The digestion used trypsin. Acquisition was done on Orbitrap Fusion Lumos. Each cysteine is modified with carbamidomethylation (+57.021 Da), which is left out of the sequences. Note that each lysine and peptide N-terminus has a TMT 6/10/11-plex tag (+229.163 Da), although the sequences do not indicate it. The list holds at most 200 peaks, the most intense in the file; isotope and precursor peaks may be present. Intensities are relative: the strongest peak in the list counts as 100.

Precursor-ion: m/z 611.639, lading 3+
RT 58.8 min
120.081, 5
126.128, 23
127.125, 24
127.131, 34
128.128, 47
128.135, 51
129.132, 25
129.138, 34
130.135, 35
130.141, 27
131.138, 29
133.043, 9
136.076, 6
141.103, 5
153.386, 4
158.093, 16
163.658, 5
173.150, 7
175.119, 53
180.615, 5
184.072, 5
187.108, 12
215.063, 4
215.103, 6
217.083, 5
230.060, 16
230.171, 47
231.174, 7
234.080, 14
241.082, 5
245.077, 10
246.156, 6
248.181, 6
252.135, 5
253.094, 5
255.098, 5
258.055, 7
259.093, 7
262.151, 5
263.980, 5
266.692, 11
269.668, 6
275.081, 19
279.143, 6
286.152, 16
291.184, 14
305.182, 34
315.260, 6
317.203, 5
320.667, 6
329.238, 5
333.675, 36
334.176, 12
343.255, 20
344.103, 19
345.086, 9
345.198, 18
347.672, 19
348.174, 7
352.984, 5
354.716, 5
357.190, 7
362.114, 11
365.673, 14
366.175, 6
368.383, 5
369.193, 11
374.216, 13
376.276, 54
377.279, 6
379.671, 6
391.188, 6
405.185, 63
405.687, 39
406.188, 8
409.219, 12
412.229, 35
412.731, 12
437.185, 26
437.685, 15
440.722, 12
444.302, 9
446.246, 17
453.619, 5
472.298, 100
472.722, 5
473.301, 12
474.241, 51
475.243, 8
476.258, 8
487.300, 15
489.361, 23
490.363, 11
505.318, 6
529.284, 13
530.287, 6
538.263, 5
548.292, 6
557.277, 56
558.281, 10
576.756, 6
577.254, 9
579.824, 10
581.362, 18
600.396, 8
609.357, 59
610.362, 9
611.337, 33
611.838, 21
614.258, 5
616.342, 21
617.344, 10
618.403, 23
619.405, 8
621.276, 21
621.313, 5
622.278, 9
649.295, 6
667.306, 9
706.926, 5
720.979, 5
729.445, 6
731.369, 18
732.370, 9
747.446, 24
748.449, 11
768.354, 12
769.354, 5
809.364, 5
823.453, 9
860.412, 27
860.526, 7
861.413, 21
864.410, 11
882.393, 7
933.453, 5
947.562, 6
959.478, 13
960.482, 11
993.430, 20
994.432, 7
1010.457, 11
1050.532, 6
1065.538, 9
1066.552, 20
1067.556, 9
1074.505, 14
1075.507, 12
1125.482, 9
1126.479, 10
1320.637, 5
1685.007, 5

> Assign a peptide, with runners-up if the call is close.
IEHVDQNTEEFSR, probability 99%

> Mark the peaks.
120.081  Imm-F
126.128  tag reporter
127.125  tag reporter
127.131  tag reporter
128.128  tag reporter
128.135  tag reporter
129.132  tag reporter
129.138  tag reporter
130.135  tag reporter
130.141  tag reporter
131.138  tag reporter
158.093  y1-NH3
175.119  y1
230.171  cleaved tag
231.174  cleaved tag iso1
262.151  y2
305.182  b3 2+
315.260  a1
343.255  b1
354.716  b4 2+
366.175  int. EHV
409.219  y3
412.229  b5 2+
412.731  b5 2+ iso1
444.302  a2
472.298  b2
473.301  b2 iso1
476.258  b6 2+
538.263  y4
581.362  a3
609.357  b3
610.362  b3 iso1
649.295  y5-H2O
667.306  y5
768.354  y6
769.354  y6 iso1
823.453  b5
882.393  y7
993.430  y8-NH3
994.432  y8-NH3 iso1
1010.457  y8
1125.482  y9
1126.479  y9 iso1
Another precursor seems to contribute: DEM[Oxidation]HDVEDELAQR (3+, m/z 611.28): y3 374.216, b2 474.241, y4 487.300, y5 616.342, b3 621.276, y6 731.369, y7 860.412, y8 959.478, y9 1074.505